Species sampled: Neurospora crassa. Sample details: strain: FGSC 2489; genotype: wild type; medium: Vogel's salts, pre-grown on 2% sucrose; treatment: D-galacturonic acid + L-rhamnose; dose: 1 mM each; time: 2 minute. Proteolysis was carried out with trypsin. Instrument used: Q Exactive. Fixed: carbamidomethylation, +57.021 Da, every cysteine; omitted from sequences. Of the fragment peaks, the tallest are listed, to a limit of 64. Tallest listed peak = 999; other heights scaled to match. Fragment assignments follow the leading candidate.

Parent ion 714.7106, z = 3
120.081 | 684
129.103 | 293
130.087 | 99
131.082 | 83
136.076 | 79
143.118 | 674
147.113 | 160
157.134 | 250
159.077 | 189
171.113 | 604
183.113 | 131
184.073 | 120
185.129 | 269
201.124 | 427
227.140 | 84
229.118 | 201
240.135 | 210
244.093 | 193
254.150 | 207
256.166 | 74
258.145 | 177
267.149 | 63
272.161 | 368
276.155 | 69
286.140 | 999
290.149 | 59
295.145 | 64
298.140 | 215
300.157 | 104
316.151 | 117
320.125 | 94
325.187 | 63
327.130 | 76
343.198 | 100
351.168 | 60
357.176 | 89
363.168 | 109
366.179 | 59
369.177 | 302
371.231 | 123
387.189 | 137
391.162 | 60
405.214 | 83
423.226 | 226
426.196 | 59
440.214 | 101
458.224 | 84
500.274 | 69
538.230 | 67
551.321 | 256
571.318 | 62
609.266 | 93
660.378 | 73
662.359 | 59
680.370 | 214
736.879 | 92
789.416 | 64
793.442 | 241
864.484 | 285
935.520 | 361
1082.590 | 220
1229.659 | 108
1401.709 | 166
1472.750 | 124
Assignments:
147.113 → y1
276.155 → y2
423.226 → y3
551.321 → y4
793.442 → y6
864.484 → y7
935.520 → y8
1082.590 → y9
1229.659 → y10
1401.709 → y12
1472.750 → y13
736.879 → y13++
171.113 → b2
286.140 → b3
129.103 → y1-H2O
130.087 → y1-NH3
405.214 → y3-H2O
143.118 → a2
258.145 → a3
131.082 → SA-CO internal
157.134 → AL-CO internal
159.077 → SA internal
183.113 → LS-H2O internal
185.129 → AL internal
201.124 → LS internal
229.118 → DL internal
244.093 → AGD internal
254.150 → LSA-H2O internal
256.166 → ALA internal
267.149 → FF-CO internal
272.161 → LSA internal
290.149 → FAA internal
295.145 → FF internal
298.140 → DLS-H2O internal
300.157 → ADL internal
316.151 → DLS internal
320.125 → GDF internal
343.198 → SALA internal
357.176 → LAGD internal
366.179 → FFA internal
371.231 → IEK internal
387.189 → ADLS internal
391.162 → AGDF internal
120.081 → F immonium
Candidate: VADLSALAGDFFAAIEKFEK
Confidence in the match: 99%
Chemical formula: C100H152N22O30
Share of listed intensity explained: 82%
Source protein: Probable vesicular-fusion protein sec17 homolog (B1D1.150, Q9P6A5)
Protein positions: 164-183
Protein's organism: Neurospora crassa
Order not shown by the fragments: V1-A2, L4-L7, G9-D10, I15-E16